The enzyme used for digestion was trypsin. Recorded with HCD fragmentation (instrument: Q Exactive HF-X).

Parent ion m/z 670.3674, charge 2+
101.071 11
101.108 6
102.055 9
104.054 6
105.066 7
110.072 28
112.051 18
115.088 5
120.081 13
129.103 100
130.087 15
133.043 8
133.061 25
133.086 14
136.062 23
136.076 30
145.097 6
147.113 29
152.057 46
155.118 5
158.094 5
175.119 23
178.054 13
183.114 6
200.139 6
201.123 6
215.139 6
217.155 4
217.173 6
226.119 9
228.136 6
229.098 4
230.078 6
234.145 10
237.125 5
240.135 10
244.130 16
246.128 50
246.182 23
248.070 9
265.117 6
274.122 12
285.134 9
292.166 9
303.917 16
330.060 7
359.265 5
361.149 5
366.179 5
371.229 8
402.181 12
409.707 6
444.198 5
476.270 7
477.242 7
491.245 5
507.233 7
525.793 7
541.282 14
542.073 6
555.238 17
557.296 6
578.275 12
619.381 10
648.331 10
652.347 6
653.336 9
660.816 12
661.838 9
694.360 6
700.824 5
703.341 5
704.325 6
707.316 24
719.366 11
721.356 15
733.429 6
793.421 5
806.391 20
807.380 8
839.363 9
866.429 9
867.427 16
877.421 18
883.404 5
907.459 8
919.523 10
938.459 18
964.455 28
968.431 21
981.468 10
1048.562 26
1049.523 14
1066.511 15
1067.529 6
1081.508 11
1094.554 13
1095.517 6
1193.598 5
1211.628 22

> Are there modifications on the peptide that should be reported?
The answer is no.

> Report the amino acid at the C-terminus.
Lysine (K)

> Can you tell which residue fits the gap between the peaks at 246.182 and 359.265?
Measured gap 113.083 versus residue mass 113.084: a match to leucine or isoleucine (L/I).

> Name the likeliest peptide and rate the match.
  KYESVNPYIVK	confident, 99%

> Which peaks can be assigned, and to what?
101.11 a1, 102.06 imm E, 129.10 y1-H2O, 130.09 y1-NH3, 136.08 imm Y, 147.11 y1, 246.18 y2, 292.17 b2, 359.27 y3, 409.71 b7^2, 619.38 y5, 703.34 b6-H2O, 704.33 b6-NH3, 721.36 b6, 733.43 y6, 919.52 y8, 981.47 b8, 1048.56 y9, 1094.55 b9, 1211.63 y10
Further peaks fit a co-eluting peptide: AATMSAVEAATC(+57.02)R/2 at m/z 669.81, with 175.12 y1, 244.13 b3, 507.23 y4, 578.28 y5, 707.32 y6, 877.42 y8, 964.46 y9